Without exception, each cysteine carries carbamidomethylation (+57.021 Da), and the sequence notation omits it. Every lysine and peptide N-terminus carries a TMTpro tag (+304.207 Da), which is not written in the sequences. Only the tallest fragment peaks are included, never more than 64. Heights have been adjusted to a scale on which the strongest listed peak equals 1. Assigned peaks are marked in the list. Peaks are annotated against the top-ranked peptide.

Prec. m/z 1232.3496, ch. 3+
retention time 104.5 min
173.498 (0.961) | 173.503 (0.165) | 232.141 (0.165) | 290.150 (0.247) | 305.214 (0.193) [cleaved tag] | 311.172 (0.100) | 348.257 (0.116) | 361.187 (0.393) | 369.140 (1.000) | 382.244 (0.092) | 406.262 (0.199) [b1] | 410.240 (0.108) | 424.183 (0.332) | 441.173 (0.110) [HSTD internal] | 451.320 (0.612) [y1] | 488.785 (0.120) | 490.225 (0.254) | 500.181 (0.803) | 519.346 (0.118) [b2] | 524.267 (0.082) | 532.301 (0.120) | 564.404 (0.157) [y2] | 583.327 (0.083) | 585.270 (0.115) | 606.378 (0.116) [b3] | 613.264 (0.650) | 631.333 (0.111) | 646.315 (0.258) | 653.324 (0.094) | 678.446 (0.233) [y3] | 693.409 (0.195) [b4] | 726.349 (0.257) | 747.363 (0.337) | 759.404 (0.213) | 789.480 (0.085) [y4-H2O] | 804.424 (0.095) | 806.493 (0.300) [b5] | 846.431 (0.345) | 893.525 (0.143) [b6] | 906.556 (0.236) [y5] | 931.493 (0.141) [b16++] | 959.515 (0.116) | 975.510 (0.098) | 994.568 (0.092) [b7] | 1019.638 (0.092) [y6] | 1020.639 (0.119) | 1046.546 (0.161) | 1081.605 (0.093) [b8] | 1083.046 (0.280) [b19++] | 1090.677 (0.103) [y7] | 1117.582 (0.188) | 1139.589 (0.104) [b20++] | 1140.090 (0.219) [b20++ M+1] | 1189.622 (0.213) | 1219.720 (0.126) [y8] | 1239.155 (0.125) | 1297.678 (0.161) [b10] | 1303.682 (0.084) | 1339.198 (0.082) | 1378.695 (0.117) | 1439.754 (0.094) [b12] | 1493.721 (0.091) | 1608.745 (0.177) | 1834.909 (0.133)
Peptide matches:
1. TLSSLSTSTDAASVVHSTDLVVEAIVENLK (confidence 99%)
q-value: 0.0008
Organism: Rattus norvegicus
Neutral mass: 3694.027 Da

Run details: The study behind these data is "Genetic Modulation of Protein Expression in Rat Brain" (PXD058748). Origin (species): Rattus norvegicus. Sample details: material: whole brain. Protease: trypsin. How were the spectra acquired? On Orbitrap Fusion, using HCD.